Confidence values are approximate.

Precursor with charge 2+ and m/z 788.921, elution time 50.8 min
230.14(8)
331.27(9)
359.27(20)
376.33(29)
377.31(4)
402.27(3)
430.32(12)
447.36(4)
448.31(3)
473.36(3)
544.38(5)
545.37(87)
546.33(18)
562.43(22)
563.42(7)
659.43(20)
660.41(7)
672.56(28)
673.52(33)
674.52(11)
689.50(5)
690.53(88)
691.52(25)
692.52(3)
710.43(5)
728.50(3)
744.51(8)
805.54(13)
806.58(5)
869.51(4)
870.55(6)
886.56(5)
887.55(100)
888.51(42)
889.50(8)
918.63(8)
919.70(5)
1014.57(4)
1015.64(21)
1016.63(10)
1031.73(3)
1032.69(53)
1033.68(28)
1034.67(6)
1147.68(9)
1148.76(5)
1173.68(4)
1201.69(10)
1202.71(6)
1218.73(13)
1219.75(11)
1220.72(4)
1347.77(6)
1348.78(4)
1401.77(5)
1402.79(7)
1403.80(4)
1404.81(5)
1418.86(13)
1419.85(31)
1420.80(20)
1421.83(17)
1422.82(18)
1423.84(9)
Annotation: 376.33 = y1 +K[TMT6plex], 562.43 = y2 +W, 690.53 = y3 +Q, 805.54 = y4 +D, 918.63 = y5 +L, 1032.69 = y6 +N, 1147.68 = y7 +D, 1218.73 = y8 +A, 359.27 = b1 +[TMT6plex]-E, 430.32 = b2 +A, 545.37 = b3 +D, 659.43 = b4 +N, 887.55 = b6 +LD, 1201.69 = b8 +QW, 544.38 = y2-H2O, 672.56 = y3-H2O, 673.52 = y3-NH3, 1014.57 = y6-H2O, 869.51 = b6-H2O, 870.55 = b6-NH3, 331.27 = a1, 402.27 = a2, 744.51 = a5, 1173.68 = a8, 1015.64 = b7 or y6-NH3, 377.31 = y1 M+1, 546.33 = b3 M+1, 563.42 = y2 M+1, 660.41 = b4 M+1, 674.52 = y3-NH3 M+1, 691.52 = y3 M+1, 806.58 = y4 M+1, 888.51 = b6 M+1, 919.70 = y5 M+1, 1033.68 = y6 M+1, 1148.76 = y7 M+1, 1202.71 = b8 M+1, 1219.75 = y8 M+1
Putative peptide: [TMT6plex]-EADNLDQWK[TMT6plex]
ID confidence: 0.99
Modified residues: a TMT 6/10/11-plex tag on the N-terminus and a TMT 6/10/11-plex tag on K9; Formula: C64[13C]8H111N15[15N]2O22

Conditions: The sample analysed here came from Pelagomonas calceolata. Recorded for this sample: strain: CCMP1756; material: cells; medium: Aquil synthetic seawater; mixed conditions: iron replete, deplete and resupply at high and low light, day and night, plus pooled reference; fraction: 3. Protein cleavage by trypsin. MS instrument: LTQ Orbitrap Velos | fragmentation: CID. Fragments were measured at unit resolution, so match them within 0.5 m/z.